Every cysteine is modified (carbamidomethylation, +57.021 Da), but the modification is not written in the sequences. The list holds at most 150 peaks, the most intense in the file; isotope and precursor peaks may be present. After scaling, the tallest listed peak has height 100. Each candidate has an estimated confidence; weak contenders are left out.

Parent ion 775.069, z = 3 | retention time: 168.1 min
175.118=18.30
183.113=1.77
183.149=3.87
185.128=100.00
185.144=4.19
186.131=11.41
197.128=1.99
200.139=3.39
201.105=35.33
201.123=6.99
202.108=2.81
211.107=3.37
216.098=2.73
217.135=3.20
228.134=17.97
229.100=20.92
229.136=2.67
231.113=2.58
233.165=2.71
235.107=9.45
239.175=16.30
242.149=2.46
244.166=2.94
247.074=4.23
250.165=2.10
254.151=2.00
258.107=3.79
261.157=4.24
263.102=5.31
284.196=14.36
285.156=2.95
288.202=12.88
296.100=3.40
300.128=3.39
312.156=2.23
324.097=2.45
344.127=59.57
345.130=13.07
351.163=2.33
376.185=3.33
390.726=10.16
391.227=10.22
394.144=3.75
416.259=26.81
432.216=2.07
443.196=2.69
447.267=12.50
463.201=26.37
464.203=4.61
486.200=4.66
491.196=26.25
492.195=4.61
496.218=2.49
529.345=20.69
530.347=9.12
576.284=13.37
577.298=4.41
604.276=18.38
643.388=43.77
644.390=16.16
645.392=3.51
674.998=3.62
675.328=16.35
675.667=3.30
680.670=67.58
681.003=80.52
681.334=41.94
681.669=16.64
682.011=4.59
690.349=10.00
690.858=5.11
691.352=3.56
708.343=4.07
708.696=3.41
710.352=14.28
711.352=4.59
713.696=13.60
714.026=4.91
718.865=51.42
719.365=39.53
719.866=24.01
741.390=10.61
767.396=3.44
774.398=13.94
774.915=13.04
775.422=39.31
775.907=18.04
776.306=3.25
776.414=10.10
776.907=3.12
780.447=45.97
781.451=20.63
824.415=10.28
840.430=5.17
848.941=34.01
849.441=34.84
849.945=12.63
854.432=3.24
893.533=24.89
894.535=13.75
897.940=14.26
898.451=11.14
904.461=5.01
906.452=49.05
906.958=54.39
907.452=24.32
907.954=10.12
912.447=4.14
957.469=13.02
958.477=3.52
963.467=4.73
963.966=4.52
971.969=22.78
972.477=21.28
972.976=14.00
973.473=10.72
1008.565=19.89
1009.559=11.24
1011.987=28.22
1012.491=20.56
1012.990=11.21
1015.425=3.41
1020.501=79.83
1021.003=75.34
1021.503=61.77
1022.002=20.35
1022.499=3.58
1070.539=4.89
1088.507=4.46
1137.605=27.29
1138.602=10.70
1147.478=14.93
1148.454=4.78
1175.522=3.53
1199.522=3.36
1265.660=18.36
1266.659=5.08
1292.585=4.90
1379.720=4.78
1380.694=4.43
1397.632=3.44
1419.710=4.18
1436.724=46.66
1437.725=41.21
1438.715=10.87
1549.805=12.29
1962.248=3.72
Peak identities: 175.118 = y1; 185.128 = b2; 186.131 = b2 isotope; 197.128 = internal VP; 200.139 = internal NL-CO; 201.105 = internal PM-CO; 202.108 = internal PM-CO isotope; 228.134 = internal NL; 229.100 = internal PM; 229.136 = internal NL isotope; 233.165 = internal FL-CO; 235.107 = internal DF-CO; 242.149 = internal LQ; 247.074 = internal MD; 258.107 = internal QE; 261.157 = internal FL; 263.102 = internal DF; 284.196 = b3; 285.156 = internal LGN; 288.202 = y2; 300.128 = internal GNQ; 344.127 = internal PMD; 345.130 = internal PMD isotope; 376.185 = internal DFL; 390.726 = y6++; 391.227 = y6++ isotope; 394.144 = internal MDF; 416.259 = y3; 443.196 = internal VPMD; 447.267 = y7++; 491.196 = internal PMDF; 492.195 = internal PMDF isotope; 529.345 = y4; 530.347 = y4 isotope; 604.276 = internal PMDFL; 643.388 = y5; 644.390 = y5 isotope; 645.392 = y5 2nd isotope; 680.670 = y17+++; 681.003 = y17+++ isotope; 681.334 = y17+++ 2nd isotope; 681.669 = y17+++ 3rd isotope; 690.349 = y11++; 710.352 = y12-NH3++; 713.696 = y18+++; 714.026 = y18+++ isotope; 718.865 = y12++; 719.365 = y12++ isotope; 719.866 = y12++ 2nd isotope; 780.447 = y6; 781.451 = y6 isotope; 840.430 = y14-NH3++; 848.941 = y14++; 849.441 = y14++ isotope; 849.945 = y14++ 2nd isotope; 893.533 = y7; 894.535 = y7 isotope; 906.452 = y15++; 906.958 = y15++ isotope; 907.452 = y15++ 2nd isotope; 907.954 = y15++ 3rd isotope; 963.467 = y16-NH3++; 963.966 = y16-NH3++ isotope; 971.969 = y16++; 972.477 = y16++ isotope; 972.976 = y16++ 2nd isotope; 973.473 = y16++ 3rd isotope; 1008.565 = y8; 1011.987 = y17-NH3++; 1012.491 = y17-NH3++ isotope; 1012.990 = y17-NH3++ 2nd isotope; 1020.501 = y17++; 1021.003 = y17++ isotope; 1021.503 = y17++ 2nd isotope; 1022.002 = y17++ 3rd isotope; 1137.605 = y9; 1138.602 = y9 isotope; 1265.660 = y10; 1266.659 = y10 isotope; 1436.724 = y12; 1437.725 = y12 isotope; 1549.805 = y13
Sequences that fit: {"ALVPMDFLGNQEDIHNLQLR": "confident, 99%"}
Share of listed intensity explained: 81% | Protein: Centromere protein F (CENPF, P49454) | Organism: Homo sapiens | Neutral mass: 2322.185 Da

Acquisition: organism=Homo sapiens. The sample: strain: K562; treatment: none (nuclear proteome); extract: nuclear extract, FASP digest; method: label-free, SAX fractionation; fraction: SAX pH 3. The technique used to fragment the peptides was HCD.